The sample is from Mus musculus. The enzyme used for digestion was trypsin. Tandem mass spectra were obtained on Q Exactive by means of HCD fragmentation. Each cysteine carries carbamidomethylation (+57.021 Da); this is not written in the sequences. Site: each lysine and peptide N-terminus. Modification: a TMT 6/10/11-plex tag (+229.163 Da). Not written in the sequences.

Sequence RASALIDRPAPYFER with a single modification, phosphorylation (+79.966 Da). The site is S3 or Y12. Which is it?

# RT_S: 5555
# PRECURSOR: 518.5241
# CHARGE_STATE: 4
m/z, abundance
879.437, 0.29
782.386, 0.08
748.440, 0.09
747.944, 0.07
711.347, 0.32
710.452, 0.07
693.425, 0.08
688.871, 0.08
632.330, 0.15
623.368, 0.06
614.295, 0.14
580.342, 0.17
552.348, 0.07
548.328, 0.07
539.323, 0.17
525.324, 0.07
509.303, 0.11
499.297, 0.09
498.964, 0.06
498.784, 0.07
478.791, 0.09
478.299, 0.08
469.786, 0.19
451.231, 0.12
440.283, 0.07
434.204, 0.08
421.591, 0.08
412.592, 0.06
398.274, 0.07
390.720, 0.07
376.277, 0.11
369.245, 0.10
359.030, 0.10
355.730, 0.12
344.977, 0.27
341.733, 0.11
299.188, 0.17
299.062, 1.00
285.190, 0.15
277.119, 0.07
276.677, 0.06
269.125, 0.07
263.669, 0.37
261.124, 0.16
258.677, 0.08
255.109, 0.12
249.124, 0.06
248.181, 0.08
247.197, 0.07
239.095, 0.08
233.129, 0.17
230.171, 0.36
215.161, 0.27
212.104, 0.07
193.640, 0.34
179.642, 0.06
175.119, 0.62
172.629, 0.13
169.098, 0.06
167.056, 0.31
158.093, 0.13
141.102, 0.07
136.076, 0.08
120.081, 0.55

What is seen for y10++ at 632.330, y5 at 711.347 and y7 at 879.437 fits S3 and does not fit Y12. The modification is located at S3, i.e. RAS(+79.97)ALIDRPAPYFER.

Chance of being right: 99%
Fragment assignments: 120.081 is immonium F; 136.076 is immonium Y; 141.102 is int. PA-CO; 158.093 is y1-NH3; 169.098 is int. PA; 175.119 is y1; 193.640 is b1++; 230.171 is whole tag; 233.129 is int. PY-CO; 249.124 is int. FE-CO; 261.124 is int. PY; 263.669 is b3-H3PO4++; 277.119 is int. FE; 299.188 is b4-H3PO4++; 355.730 is b5-H3PO4++; 434.204 is y3-NH3; 440.283 is b2-NH3; 451.231 is y3; 469.786 is b7-H3PO4++; 614.295 is y4; 632.330 is y10++; 688.871 is y11++; 710.452 is b5-H3PO4; 711.347 is y5; 782.386 is y6; 879.437 is y7